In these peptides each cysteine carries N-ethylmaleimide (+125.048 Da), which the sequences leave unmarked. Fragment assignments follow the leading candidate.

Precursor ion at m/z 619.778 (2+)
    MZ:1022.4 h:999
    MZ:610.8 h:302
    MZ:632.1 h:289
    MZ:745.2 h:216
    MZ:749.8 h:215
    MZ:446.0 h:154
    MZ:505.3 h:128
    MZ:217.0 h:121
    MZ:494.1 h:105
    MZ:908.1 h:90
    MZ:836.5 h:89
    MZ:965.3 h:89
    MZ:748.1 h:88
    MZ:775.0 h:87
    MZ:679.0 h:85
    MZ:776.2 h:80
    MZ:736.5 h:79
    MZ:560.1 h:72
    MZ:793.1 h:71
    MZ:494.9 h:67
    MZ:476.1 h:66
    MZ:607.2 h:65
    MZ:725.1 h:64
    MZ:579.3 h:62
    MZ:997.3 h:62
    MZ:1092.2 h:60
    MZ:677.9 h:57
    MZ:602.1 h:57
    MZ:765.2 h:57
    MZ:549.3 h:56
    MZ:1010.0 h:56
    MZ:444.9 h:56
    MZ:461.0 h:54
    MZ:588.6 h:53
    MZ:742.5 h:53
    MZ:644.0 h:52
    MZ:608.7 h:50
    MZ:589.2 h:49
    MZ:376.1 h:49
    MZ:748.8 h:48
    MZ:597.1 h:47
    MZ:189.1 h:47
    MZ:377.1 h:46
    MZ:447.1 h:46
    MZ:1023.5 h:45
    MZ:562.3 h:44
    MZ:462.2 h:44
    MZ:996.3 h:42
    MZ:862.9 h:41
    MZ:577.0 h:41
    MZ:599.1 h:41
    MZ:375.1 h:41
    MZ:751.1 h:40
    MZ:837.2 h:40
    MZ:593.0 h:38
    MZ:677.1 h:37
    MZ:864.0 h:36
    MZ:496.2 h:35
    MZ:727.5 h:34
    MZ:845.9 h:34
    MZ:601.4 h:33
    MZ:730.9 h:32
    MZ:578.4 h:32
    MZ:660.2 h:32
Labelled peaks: 375.1: y2 +CK, 446.0: y3 +A, 632.1: y4 +W, 745.2: y5 +I, 908.1: y6 +Y, 965.3: y7 +G, 1022.4: y8 +G, 217.0: b2 +SE, 494.1: b5 +GGY, 607.2: b6 +I, 793.1: b7 +W, 1092.2: b9 +AC, 476.1: b5-H2O, 589.2: b6-H2O, 775.0: b7-H2O, 765.2: a7, 610.8: precursor-H2O^2, 447.1: y3 isotope, 1023.5: y8 isotope
Putative peptide: SEGGYIWACK - near certain, 99%
Modifications: only the fixed ones
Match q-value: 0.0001
Observed mass: 1237.541 Da
Order not fixed by the main ion series: S1-E2

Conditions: Digest: trypsin. The peptide ions were fragmented by CID; the mass spectrometer was Orbitrap Fusion Lumos. The fragment scans are low resolution (about ±0.5 m/z).